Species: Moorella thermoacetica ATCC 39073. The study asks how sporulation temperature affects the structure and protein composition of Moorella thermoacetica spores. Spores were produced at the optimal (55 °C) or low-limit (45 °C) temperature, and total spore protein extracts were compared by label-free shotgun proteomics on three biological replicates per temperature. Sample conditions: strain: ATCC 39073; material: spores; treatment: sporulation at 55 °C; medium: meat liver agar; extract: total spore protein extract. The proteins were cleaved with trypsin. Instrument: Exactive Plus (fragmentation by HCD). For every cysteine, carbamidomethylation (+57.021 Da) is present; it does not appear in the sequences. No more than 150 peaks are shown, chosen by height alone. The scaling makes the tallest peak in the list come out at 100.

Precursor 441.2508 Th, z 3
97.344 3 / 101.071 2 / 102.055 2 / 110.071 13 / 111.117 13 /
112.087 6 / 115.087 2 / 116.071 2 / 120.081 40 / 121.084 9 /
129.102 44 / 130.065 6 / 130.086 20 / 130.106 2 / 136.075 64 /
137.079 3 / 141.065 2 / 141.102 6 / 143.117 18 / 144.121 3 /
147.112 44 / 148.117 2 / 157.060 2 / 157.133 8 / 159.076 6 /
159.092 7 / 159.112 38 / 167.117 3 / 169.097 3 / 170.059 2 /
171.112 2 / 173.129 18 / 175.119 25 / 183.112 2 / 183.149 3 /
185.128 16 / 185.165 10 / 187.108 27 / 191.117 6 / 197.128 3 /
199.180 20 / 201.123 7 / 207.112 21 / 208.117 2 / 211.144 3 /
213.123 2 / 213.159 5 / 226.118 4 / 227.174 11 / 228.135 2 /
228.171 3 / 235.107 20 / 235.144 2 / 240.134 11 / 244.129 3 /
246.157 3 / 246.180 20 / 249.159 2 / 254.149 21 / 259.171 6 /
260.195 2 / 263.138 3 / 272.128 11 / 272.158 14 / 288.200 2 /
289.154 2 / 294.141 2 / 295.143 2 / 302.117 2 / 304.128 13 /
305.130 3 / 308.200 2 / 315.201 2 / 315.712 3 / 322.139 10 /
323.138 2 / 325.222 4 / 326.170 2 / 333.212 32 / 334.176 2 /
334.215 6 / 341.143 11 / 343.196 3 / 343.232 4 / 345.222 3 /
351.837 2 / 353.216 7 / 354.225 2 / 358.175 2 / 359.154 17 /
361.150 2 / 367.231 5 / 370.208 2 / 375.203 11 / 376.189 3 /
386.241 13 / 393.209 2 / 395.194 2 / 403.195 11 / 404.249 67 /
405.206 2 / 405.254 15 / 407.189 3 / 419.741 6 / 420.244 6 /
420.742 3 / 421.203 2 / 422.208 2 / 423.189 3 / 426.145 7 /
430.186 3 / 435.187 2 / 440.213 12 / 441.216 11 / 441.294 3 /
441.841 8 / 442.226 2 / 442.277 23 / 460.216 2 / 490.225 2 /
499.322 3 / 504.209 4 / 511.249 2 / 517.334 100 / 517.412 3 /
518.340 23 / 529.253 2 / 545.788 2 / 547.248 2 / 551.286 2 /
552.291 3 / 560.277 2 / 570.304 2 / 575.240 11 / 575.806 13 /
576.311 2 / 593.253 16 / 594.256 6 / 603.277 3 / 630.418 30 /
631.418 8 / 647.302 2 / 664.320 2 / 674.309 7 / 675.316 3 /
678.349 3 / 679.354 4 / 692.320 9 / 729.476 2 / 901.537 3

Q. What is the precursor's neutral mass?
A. 1320.731 Da; that is (m/z − 1.00728) times 3.

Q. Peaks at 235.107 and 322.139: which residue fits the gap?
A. That is a gap of 87.032, so it matches serine (S) (residue mass 87.032).

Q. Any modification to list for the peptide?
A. None.

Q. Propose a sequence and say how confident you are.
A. {"YASVGDVIIASVK": "high"}

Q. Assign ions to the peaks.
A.
mz,ion
129.102,y1-H2O
130.086,y1-NH3
130.106,y1-H2O iso1
136.075,imm Y
137.079,imm Y iso1
141.065,int(AS-H2O)
147.112,y1
148.117,y1 iso1
157.133,int(IA-CO)
159.076,int(AS)
159.112,int(SV-CO)
169.097,int(SV-H2O)
185.128,int(IA)
185.165,int(VI-CO)
187.108,int(SV)
199.180,int(II-CO)
207.112,a2
208.117,a2 iso1
213.159,int(VI)
226.118,int(SVG-H2O)
227.174,int(II)
228.171,y2-H2O
235.107,b2
244.129,int(SVG)
246.180,y2
254.149,int(IAS-H2O)
259.171,y5^2
272.158,int(IAS)
294.141,a3
304.128,b3-H2O
305.130,b3-H2O iso1
315.201,y3-H2O
315.712,y6^2
322.139,b3
333.212,y3
334.215,y3 iso1
359.154,int(SVGD)
386.241,y4-H2O
393.209,a4
403.195,b4-H2O
404.249,y4
405.254,y4 iso1
421.203,b4
460.216,b5-H2O
499.322,y5-H2O
517.334,y5
518.340,y5 iso1
575.240,b6-H2O
593.253,b6
594.256,b6 iso1
630.418,y6
631.418,y6 iso1
674.309,b7-H2O
675.316,b7-H2O iso1
692.320,b7
729.476,y7
901.537,y9

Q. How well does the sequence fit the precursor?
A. Calculated m/z 441.2502 implies an error of +1.2 ppm.

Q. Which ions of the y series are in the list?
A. y1, y2, y3, y4, y5, y6, y7 and y9.